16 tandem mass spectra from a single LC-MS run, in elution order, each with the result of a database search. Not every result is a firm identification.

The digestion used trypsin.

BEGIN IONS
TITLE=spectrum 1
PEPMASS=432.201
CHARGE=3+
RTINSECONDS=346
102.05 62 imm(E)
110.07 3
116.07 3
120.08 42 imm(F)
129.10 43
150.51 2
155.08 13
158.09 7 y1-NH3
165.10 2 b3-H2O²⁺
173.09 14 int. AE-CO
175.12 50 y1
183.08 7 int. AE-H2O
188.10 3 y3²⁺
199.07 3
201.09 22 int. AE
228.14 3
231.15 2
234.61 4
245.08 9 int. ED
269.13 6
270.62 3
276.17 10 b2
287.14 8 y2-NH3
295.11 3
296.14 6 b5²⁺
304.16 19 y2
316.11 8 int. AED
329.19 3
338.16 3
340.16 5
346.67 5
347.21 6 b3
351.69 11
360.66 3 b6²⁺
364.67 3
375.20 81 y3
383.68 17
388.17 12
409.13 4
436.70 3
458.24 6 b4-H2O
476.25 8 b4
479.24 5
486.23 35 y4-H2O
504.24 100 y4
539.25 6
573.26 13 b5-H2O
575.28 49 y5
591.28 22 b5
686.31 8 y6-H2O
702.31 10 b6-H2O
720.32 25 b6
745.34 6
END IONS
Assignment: FKAEDEAEAER (0.99)
Intensity explained: 79%
Measured neutral mass: 1293.581 Da
Order not fixed by the main ion series: F1-K2

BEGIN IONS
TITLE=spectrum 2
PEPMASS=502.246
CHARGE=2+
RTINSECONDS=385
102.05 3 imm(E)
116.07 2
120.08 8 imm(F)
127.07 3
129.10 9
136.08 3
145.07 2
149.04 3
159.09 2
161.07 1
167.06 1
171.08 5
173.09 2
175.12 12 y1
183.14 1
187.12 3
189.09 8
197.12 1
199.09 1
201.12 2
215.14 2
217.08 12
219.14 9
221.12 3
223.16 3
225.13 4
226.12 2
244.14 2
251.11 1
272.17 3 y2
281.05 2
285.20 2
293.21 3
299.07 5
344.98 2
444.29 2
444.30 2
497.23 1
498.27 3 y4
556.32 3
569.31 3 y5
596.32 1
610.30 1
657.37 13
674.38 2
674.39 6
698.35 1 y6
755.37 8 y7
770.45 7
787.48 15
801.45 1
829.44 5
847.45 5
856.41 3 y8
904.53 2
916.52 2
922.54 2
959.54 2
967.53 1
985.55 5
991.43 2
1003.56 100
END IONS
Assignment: FTGEAPEPR (0.90)
Intensity explained: 13%
Measured neutral mass: 1002.477 Da
Order not fixed by the main ion series: P6-E7

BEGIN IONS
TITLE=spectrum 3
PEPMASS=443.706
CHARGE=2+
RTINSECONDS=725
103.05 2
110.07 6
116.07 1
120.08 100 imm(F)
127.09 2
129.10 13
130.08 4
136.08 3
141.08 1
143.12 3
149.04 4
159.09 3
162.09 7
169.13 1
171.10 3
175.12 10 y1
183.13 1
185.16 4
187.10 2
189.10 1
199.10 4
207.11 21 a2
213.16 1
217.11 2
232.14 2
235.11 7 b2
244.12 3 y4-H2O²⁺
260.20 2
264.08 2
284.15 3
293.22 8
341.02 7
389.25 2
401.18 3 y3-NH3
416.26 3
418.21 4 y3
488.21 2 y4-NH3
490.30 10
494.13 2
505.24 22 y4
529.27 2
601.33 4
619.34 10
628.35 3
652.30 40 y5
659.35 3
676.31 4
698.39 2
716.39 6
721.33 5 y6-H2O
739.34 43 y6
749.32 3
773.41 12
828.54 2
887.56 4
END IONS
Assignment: FSFSNER (0.99)
Intensity explained: 61%
Measured neutral mass: 885.397 Da
Order not fixed by the main ion series: N5-E6

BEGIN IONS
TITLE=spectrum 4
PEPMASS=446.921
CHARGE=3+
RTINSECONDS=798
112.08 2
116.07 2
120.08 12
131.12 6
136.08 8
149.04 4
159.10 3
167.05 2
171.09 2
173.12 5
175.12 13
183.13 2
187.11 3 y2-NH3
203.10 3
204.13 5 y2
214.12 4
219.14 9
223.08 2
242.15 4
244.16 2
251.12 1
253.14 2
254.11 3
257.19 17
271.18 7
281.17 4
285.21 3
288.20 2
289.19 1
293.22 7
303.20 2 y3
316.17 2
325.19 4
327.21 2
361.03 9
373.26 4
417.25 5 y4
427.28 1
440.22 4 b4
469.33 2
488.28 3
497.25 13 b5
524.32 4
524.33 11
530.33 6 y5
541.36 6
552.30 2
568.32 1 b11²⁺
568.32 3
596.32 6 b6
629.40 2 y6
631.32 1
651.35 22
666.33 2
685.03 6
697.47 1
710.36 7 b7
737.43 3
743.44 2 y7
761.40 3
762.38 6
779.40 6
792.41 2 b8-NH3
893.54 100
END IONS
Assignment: ARPDGVNVINVGK (0.90)
Intensity explained: 14%
Measured neutral mass: 1337.741 Da
Order not fixed by the main ion series: A1-D4, G12-K13
Another precursor seems to contribute: LQYDVVR (2+), giving 175.12 (y1); 373.26 (y3); 488.28 (y4); 651.35 (y5); 779.40 (y6)

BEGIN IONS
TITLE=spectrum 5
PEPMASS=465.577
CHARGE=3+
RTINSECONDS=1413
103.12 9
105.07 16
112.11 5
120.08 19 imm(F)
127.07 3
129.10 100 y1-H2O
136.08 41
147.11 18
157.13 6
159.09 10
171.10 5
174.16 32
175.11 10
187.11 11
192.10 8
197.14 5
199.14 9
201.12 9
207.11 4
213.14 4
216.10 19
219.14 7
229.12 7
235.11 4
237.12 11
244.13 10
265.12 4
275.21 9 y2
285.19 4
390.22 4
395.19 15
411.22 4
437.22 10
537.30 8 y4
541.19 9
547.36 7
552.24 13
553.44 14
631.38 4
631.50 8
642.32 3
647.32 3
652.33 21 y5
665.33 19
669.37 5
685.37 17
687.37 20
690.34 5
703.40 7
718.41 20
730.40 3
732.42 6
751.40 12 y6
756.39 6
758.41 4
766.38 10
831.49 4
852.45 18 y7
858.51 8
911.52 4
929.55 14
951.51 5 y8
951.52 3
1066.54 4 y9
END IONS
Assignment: SQLDVTVDFDKK (0.90)
Intensity explained: 27%
Measured neutral mass: 1393.709 Da
Order not fixed by the main ion series: S1-L3, F9-D10

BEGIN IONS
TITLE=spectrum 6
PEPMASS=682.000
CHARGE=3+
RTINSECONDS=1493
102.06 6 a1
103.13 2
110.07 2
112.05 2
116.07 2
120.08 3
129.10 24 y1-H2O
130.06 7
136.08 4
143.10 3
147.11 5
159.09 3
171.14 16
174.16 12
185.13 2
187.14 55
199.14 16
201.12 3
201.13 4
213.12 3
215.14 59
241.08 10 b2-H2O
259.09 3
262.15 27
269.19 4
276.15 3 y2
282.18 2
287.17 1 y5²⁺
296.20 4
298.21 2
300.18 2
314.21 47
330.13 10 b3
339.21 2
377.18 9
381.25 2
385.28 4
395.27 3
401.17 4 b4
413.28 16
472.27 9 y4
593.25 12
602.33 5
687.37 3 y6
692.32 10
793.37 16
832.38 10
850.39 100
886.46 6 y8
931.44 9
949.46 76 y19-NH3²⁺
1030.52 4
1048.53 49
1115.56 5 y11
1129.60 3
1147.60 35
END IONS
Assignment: [Acetyl]-SEAAADLQTGTAAQNTPVEK (0.90)
Intensity explained: 21%
Measured neutral mass: 2042.978 Da
Order not fixed by the main ion series: S1-A3, A5-T9, G10-A12, A13-Q14, P17-V18, E19-K20
Another precursor seems to contribute: TIVVVGTVTDDSR (2+), giving 215.14 (b2); 262.15 (y2); 314.21 (b3); 377.18 (y3); 413.28 (b4); 593.25 (y5); 692.32 (y6); 793.37 (y7); 850.39 (y8); 1048.53 (y10); 1147.60 (y11)

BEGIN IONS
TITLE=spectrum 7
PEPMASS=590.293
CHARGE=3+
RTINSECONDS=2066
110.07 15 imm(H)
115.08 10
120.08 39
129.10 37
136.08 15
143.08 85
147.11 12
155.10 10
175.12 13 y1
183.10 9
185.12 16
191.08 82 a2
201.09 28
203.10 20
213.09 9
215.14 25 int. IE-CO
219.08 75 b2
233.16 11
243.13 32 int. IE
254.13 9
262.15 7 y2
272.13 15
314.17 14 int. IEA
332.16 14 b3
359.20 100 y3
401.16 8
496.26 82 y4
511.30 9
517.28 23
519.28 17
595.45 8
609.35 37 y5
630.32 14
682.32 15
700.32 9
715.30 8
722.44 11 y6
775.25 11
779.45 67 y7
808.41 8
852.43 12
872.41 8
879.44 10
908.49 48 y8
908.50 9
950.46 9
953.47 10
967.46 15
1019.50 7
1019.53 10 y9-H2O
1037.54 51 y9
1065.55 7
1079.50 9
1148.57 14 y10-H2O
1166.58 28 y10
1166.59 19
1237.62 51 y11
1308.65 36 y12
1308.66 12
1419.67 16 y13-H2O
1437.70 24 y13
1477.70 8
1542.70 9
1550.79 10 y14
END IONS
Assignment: SMIEAAEEEGLIHPSR (0.80); or SMIEAAEEEGIIHPSR (0.10)
Mass alone cannot separate the I and L versions.
Measured neutral mass: 1767.857 Da

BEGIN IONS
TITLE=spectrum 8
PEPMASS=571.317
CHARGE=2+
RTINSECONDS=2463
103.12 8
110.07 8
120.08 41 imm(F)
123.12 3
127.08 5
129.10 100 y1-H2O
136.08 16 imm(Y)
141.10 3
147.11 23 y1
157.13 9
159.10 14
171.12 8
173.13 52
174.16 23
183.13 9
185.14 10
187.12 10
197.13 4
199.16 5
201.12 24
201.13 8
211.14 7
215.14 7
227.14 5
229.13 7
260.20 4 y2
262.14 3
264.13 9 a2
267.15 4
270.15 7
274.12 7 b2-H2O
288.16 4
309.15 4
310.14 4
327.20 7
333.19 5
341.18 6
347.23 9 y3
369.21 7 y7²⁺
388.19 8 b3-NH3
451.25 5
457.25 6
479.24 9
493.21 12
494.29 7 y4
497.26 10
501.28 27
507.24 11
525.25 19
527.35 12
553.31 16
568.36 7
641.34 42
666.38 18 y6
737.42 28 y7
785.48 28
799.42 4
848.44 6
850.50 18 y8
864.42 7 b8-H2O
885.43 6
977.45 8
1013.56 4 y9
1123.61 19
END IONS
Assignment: QYLAATFSLK (0.99)
Intensity explained: 37%
Measured neutral mass: 1140.619 Da
Order not fixed by the main ion series: A5-T6

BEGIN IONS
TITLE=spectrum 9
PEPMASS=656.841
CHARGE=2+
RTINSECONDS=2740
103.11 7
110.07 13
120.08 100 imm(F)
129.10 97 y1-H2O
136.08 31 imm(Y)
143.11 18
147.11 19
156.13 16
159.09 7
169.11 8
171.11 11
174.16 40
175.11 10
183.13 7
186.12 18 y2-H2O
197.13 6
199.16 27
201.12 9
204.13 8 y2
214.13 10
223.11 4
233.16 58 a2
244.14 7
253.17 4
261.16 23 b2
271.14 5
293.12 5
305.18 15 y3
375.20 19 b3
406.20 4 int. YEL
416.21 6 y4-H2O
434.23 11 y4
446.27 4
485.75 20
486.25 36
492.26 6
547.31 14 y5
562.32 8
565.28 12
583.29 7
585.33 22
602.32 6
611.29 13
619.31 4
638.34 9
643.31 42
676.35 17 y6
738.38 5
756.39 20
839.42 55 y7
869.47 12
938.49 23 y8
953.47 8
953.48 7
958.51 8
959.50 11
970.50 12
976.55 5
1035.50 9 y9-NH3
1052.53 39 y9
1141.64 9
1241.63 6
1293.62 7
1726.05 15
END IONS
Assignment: FLNVYELETGK (0.99)
Intensity explained: 50%
Measured neutral mass: 1311.667 Da
Order not fixed by the main ion series: F1-L2, G10-K11

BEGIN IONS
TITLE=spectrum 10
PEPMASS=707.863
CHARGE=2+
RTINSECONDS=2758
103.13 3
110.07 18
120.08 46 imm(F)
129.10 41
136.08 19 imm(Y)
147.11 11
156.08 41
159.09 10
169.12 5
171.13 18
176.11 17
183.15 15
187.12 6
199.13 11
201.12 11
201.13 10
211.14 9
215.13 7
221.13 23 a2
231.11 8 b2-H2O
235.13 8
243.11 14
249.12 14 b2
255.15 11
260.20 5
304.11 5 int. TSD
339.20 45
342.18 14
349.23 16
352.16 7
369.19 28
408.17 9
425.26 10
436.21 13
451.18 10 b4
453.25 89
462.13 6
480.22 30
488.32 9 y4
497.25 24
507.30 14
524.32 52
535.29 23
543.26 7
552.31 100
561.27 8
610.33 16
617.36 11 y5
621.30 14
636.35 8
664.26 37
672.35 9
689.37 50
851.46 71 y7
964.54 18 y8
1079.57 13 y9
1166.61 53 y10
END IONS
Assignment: FTSDIYAESILR (0.99)
Intensity explained: 25%
Measured neutral mass: 1413.711 Da
Order not fixed by the main ion series: F1-T2, Y6-A7, S9-R12

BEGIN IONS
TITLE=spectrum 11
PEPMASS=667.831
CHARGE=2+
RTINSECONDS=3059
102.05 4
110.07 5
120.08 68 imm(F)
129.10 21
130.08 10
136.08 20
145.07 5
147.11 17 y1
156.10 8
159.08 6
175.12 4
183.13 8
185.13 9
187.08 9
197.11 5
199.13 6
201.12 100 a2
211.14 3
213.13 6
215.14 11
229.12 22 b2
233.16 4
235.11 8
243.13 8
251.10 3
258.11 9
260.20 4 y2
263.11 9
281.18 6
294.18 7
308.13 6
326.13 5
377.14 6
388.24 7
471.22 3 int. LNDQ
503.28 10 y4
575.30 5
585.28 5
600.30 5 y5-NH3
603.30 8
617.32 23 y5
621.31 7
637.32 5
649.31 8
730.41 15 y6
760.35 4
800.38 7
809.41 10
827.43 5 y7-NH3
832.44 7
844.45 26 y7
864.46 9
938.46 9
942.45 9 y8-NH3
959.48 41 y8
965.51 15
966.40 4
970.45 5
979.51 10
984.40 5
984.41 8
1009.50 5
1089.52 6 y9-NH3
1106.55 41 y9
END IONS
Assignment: DIFDNLNDQLK (0.99)
Intensity explained: 53%
Measured neutral mass: 1333.647 Da
Order not fixed by the main ion series: D1-I2, D8-Q9

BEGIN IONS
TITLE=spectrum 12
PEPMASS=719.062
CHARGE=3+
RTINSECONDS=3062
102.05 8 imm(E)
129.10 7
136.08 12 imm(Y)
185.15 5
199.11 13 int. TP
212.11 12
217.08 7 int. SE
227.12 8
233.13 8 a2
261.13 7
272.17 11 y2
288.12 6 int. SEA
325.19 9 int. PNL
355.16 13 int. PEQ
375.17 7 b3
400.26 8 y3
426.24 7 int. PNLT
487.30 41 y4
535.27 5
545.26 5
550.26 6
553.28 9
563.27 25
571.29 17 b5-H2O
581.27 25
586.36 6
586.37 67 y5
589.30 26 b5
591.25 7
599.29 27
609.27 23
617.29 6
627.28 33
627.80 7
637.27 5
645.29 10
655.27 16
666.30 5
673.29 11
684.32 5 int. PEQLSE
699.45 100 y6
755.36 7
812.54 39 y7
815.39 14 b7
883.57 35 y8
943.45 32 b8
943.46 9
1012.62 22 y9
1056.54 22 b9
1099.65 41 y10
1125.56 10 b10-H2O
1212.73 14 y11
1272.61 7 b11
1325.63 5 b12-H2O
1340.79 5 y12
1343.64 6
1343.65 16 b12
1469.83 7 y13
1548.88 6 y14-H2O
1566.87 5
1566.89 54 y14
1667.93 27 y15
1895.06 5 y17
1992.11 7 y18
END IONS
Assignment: YPNLTPEQLSEAIIVSKPR (0.99)
Intensity explained: 71%
Measured neutral mass: 2154.164 Da
Order not fixed by the main ion series: P18-R19

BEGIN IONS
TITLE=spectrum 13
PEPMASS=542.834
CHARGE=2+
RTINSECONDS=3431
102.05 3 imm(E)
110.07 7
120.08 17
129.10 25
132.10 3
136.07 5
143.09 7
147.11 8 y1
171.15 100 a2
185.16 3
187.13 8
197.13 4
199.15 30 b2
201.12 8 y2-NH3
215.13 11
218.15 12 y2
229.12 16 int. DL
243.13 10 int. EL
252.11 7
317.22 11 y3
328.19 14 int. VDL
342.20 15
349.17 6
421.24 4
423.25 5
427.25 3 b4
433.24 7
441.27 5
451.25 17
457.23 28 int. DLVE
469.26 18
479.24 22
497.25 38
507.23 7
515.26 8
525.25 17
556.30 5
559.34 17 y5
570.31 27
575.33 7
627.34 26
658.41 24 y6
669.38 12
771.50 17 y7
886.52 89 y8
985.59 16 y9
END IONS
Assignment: VVDLVELVAK (0.99)
Intensity explained: 55%
Measured neutral mass: 1083.653 Da
Order not fixed by the main ion series: E6-L7

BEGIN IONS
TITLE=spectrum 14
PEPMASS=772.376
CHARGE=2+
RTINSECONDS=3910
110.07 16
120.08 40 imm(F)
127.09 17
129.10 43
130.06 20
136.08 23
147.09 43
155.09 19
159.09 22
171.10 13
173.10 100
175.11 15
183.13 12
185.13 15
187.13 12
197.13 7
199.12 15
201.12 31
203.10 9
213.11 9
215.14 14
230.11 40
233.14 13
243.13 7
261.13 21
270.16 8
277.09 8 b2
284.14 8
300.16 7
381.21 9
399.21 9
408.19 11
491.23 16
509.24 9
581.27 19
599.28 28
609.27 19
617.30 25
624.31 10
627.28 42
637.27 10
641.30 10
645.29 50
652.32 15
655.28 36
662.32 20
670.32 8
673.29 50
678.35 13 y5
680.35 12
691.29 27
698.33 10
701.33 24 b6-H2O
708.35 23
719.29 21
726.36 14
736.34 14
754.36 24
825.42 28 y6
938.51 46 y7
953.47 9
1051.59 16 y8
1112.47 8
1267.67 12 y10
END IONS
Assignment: M[Oxidation]EDTIIFNFIER (0.90)
Intensity explained: 14%
Measured neutral mass: 1542.737 Da
Order not fixed by the main ion series: M1-E2, D3-T4, N8-R12

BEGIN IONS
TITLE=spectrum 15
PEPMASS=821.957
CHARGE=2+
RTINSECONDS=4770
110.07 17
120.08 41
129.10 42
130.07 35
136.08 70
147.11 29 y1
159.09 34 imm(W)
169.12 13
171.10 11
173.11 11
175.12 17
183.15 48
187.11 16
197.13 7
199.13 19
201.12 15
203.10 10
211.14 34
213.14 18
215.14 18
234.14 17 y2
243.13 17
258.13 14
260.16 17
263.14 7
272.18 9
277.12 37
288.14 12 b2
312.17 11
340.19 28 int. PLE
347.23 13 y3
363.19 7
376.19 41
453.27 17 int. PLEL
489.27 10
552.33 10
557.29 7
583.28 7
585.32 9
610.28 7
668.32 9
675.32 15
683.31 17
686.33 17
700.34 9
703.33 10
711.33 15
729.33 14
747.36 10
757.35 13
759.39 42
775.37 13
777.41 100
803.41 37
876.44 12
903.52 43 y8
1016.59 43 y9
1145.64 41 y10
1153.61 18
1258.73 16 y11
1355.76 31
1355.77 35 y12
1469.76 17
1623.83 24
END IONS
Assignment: WTPLELVDQTIISK (0.99)
Intensity explained: 23%
Measured neutral mass: 1641.899 Da
Order not fixed by the main ion series: W1-T2, V7-I11

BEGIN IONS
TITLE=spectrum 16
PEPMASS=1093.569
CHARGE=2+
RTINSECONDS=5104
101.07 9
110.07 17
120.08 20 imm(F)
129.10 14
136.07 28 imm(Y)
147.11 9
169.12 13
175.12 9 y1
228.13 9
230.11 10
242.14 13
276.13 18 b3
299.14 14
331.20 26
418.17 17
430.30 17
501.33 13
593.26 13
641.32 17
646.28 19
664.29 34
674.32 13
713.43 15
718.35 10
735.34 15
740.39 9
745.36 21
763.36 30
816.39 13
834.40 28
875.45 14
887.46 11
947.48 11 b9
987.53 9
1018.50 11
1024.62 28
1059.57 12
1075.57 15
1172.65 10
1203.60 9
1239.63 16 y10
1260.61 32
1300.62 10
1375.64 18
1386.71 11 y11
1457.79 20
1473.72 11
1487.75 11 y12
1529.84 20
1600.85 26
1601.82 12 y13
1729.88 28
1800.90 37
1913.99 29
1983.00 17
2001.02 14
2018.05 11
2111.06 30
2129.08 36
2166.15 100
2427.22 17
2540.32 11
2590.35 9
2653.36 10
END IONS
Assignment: AFGIPVNTFSSEVVTLWYR (0.90)
Intensity explained: 12%
Measured neutral mass: 2185.123 Da
Order not fixed by the main ion series: A1-G3, I4-V6, S10-Y18